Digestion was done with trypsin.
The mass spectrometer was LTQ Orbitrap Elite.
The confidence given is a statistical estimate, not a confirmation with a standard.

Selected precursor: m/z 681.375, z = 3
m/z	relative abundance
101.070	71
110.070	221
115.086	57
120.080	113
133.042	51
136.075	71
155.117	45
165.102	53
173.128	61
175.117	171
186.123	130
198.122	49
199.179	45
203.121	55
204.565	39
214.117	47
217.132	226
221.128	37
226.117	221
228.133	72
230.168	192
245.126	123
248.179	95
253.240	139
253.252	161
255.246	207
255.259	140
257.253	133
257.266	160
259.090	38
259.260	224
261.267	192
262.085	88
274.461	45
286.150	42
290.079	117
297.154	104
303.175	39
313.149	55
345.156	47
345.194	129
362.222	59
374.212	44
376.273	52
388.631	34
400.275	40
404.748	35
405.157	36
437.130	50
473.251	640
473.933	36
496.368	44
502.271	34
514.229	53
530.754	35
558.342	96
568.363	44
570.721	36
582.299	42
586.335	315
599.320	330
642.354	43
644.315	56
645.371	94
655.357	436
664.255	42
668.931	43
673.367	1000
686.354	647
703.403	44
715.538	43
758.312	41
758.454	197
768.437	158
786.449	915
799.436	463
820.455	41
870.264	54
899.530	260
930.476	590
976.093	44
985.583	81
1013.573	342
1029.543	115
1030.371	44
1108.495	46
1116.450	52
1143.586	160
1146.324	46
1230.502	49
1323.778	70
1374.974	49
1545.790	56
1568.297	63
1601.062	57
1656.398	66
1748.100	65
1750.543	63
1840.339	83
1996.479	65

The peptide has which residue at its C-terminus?
Arginine, written R.

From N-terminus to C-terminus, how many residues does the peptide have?
Peptide length = 16 residues.

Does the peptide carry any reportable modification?
Yes, it is modified: a TMT 6/10/11-plex tag on the N-terminus.

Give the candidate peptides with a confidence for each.
1. [TMT6plex]-DQISLINVMISPQAQR - very high, 99%

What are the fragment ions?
[(673.367, "b4"), (786.449, "b5"), (686.354, "y6"), (473.251, "b2"), (930.476, "y8"), (799.436, "y7"), (655.357, "b4-H2O"), (1013.573, "b7"), (599.320, "y5"), (586.335, "b3"), (899.530, "b6"), (226.117, "internal-PQ"), (758.454, "a5"), (230.168, "whole tag"), (175.117, "y1"), (1143.586, "y10"), (768.437, "b5-H2O"), (186.123, "internal-NV-CO"), (345.194, "b1"), (1029.543, "y9"), (297.154, "internal-PQA"), (558.342, "a3"), (645.371, "a4"), (985.583, "a7"), (228.133, "internal-IN"), (101.070, "immonium Q"), (313.149, "internal-SPQ"), (198.122, "internal-PQ-CO"), (345.156, "internal-NVM"), (214.117, "internal-NV"), (374.212, "y3"), (582.299, "y5-NH3"), (286.150, "y2-NH3"), (303.175, "y2"), (502.271, "y4")]

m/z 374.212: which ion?
m/z 374.212: y3, the last 3 residues (AQR), charge 1+.

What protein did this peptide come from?
2-hydroxyacyl-CoA lyase 1 (MGAL_10B080519, A0A8B6GF16), residues 545 to 560; number of other genes with the same peptide: 1.

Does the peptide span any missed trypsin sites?
The peptide contains none.

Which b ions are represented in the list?
b1, b2, b3, b4, b5, b6 and b7.